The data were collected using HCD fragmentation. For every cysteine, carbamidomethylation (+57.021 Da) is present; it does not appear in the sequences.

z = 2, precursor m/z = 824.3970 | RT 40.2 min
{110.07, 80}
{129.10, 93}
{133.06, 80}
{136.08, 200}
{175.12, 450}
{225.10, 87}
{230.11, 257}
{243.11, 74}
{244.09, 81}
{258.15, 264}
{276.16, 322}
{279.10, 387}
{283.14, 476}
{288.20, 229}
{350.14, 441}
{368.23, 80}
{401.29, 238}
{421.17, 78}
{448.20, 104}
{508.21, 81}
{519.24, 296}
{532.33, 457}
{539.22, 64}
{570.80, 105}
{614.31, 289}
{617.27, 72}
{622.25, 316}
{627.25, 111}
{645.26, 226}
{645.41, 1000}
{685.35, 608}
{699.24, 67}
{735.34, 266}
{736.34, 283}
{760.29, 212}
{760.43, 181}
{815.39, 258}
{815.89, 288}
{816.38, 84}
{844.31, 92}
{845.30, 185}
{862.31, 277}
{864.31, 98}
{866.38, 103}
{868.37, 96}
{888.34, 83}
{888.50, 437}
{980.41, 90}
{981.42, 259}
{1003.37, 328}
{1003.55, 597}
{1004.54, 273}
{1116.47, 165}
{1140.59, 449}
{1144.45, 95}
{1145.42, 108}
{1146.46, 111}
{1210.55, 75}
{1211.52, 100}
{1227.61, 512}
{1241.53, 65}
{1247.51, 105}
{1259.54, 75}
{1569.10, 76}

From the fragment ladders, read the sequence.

With m/z 824.3970 and charge 2+, the precursor has a neutral mass of 1646.779 Da.

Take water plus a proton (19.018) as the start and read the y series from the C-terminus:
y1 175.12: +156.10 = R
y2 288.20: +113.08 = L/I
y3 401.29: +113.09 = L/I
y4 532.33: +131.04 = M
y5 645.41: +113.08 = L/I
y6 760.43: +115.02 = D
y7 888.50: +128.07 = Q
y9 1140.59: +252.09 = a gap that could be D + H
y10 1227.61: +87.02 = S
Remaining mass between the last y ion and MH+: 420.18 = residues not identified by this step

b ladder, read from the N-terminal end, beginning with a proton (1.007):
b2 279.10: +278.09 = a gap that could be D + Y, or F + M, or M + M(+15.99)
b3 350.14: +71.04 = A
b4 421.17: +71.03 = A
b5 508.21: +87.04 = S
b6 645.26: +137.05 = H
b7 760.29: +115.03 = D
b8 888.34: +128.05 = Q
b9 1003.37: +115.03 = D
b10 1116.47: +113.10 = L/I
b11 1247.51: +131.04 = M
Remaining mass between the last b ion and MH+ - H2O: 382.27 = residues not identified by this step

Partial sequence: <278.09>AASHDQDLMLLR. Leu and Ile weigh the same, so both are written L.

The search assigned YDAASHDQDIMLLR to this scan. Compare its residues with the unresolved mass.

YD accounts for the 278.09 gap (calc. 278.090).
Peptide mass: 1646.772 Da (calculated).

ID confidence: 0.99
Explained peaks: 110.07 is immonium H; 136.08 is immonium Y; 175.12 is y1; 225.10 is SH internal; 230.11 is AAS internal; 244.09 is DQ internal; 279.10 is b2; 288.20 is y2; 350.14 is b3; 401.29 is y3; 421.17 is b4; 508.21 is b5; 532.33 is y4; 570.80 is y9²⁺; 614.31 is y10²⁺; 617.27 is a6; 627.25 is b6-H2O; 645.26 is b6; 645.41 is y5; 685.35 is y12²⁺; 760.29 is b7; 760.43 is y6; 815.39 is p-H2O²⁺; 815.89 is p-NH3²⁺; 888.34 is b8; 888.50 is y7; 1003.37 is b9; 1116.47 is b10; 1140.59 is y9; 1227.61 is y10; 1247.51 is b11